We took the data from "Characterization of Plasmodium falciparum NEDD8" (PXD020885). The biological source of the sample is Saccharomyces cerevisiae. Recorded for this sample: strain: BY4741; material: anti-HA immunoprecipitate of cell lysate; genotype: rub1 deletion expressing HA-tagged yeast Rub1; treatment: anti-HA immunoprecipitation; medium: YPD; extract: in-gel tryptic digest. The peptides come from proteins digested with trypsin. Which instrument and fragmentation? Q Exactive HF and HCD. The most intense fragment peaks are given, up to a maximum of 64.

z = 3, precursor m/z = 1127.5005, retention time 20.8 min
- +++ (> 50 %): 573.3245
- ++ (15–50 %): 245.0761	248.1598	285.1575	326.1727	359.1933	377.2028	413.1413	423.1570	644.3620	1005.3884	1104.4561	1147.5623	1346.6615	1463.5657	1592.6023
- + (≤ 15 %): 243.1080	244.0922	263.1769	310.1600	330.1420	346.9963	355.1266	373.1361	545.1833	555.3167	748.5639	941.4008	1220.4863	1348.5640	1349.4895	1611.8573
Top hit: (ac)-SNEVDRM(ox)DVDEDESQNIAQSSNQSAPVETK
Confidence in the match: good, 90%
Modifications: acetylation on the N-terminus and oxidation on M7; Mass error: +6.0 ppm; Matched intensity: 72%; Source protein: RING-box protein HRT1 (HRT1, Q08273); Protein positions: 2-31; Taxon: Saccharomyces cerevisiae
Interpreted peaks: {"int. QN": 243.11, "b2": 244.09, "int. DE": 245.08, "y2": 248.16, "int. PVE": 326.17, "int. SQN": 330.14, "b3-H2O": 355.13, "y3-H2O": 359.19, "b3": 373.14, "y3": 377.20, "y5-H2O": 555.32, "y5": 573.32, "y6": 644.36, "b8-CH4SO": 941.40, "b8": 1005.39, "b9": 1104.46, "y11": 1147.56, "y13": 1346.66, "b12": 1463.57, "b13": 1592.60}